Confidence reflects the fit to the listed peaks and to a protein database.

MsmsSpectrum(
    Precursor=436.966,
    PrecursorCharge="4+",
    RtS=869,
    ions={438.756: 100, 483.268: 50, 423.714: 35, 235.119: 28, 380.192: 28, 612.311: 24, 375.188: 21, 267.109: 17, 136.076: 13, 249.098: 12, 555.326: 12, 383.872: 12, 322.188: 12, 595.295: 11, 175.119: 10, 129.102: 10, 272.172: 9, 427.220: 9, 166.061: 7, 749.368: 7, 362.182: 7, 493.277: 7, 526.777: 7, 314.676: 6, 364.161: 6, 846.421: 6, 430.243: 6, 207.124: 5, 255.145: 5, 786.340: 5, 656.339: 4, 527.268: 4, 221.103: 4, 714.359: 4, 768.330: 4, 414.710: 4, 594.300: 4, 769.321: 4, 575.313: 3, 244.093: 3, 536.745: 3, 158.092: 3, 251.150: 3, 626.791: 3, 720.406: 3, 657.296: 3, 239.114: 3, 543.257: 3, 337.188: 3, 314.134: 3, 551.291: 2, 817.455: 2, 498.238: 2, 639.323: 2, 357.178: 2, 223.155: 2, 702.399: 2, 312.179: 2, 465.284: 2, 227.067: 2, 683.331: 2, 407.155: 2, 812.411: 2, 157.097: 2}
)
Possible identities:
#1 IEHIYQDPHEPNPR: 0.99
Formula: C77H113N23O24; Calculated mass: 1743.8329 Da; Backbone bonds with an ion: 9 of 13; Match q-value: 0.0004; Source protein: GDP-mannose 4,6-dehydratase (gmd, A0A0H3C5Y5); Species: Caulobacter vibrioides; Neutral mass: 1743.835 Da
Matched peaks: 136.076 Y immonium, 158.092 y1-NH3, 175.119 y1, 207.124 int. PH-CO, 223.155 int. HI-CO, 235.119 int. PH, 239.114 int. EH-CO, 244.093 int. QD, 249.098 int. EH-H2O, 251.150 int. HI, 255.145 y2-NH3, 267.109 int. EH, 272.172 y2, 362.182 b3-H2O, 364.161 int. PHE, 375.188 y6^2, 380.192 b3, 407.155 int. YQD, 414.710 y7-H2O^2, 423.714 y7^2, 465.284 a4, 483.268 y4, 493.277 b4, 536.745 y9-NH3^2, 543.257 int. EHIY, 594.300 y5-H2O, 612.311 y5, 626.791 y10^2, 656.339 b5, 683.331 y11^2, 749.368 y6, 846.421 y7

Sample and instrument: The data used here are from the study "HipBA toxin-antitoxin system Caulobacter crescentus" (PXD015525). This sample is of Caulobacter vibrioides NA1000 origin. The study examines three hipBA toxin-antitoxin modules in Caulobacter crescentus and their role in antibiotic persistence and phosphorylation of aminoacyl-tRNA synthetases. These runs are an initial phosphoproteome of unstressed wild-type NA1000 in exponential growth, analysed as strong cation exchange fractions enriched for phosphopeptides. The sample: strain: NA1000; material: cells; genotype: wild type; time: exponential phase; medium: PYE; extract: SCX fraction, IMAC phosphopeptide enrichment. The protease used was trypsin. Mass spectrometer: Q Exactive. Fragmentation method: HCD.